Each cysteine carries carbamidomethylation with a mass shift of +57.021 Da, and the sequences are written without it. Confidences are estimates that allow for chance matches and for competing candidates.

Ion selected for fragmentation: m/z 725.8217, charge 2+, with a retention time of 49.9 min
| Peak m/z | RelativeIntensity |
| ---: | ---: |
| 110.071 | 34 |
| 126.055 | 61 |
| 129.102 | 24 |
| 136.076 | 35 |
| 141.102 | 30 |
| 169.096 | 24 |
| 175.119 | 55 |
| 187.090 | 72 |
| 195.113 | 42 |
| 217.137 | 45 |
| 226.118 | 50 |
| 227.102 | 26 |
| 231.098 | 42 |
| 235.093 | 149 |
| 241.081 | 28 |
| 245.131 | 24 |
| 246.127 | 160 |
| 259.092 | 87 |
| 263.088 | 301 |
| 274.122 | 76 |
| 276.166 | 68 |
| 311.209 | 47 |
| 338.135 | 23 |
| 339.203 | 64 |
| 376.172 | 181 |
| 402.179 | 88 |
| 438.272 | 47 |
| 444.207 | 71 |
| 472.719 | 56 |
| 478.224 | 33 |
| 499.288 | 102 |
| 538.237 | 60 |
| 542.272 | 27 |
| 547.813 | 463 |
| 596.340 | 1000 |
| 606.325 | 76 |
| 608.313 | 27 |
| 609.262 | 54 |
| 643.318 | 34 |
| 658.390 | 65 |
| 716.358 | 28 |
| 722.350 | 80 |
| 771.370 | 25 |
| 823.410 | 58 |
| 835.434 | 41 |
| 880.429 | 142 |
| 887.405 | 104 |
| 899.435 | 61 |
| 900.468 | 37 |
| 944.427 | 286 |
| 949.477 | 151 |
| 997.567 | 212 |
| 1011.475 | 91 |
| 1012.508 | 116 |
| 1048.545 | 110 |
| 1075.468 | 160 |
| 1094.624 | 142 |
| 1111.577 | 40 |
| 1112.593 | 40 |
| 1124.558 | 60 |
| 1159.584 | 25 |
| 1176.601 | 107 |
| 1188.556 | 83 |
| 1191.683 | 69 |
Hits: {"MMLMGPM(+15.99)TGFYR": "99%"}
Modified residues: oxidation on M7 | Molecular formula: C63H99N15O16S4 | Calculated monoisotopic mass: 1449.6277 Da | Precursor mass error: +0.8 ppm | Backbone bonds with an ion: 7 of 11 | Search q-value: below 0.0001 | Order not fixed by the main ion series: P6-M7, G9-Y11
Fragment assignments: y1 = 175.119, y4 = 542.272, y5 = 643.318, y7 = 887.405, y7^2+ = 444.207, y8 = 944.427, y8^2+ = 472.719, y9 = 1075.468, y9^2+ = 538.237, y10 = 1188.556, b2 = 263.088, b3 = 376.172, y7-CH4SO = 823.410, y8-CH4SO = 880.429, y9-CH4SO = 1011.475, y10-CH4SO = 1124.558, a2 = 235.093, immonium Y = 136.076
Another precursor seems to contribute: CLQVNLLMSDTR/2 at m/z 725.36, with b2 = 274.122, y2 = 276.166, b3 = 402.179, y4 = 478.224, y5 = 609.262, y6 = 722.350, y7 = 835.434, y8 = 949.477, y9 = 1048.545, y10 = 1176.601

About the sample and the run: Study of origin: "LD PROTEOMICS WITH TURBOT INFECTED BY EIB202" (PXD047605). Taxon: Scophthalmus maximus. Recorded for this sample: material: liver lipid droplets; time: 48 hours post-injection; treatment: PBS injection (control). Protein cleavage by trypsin. Instrument: Q Exactive HF (fragmentation by HCD).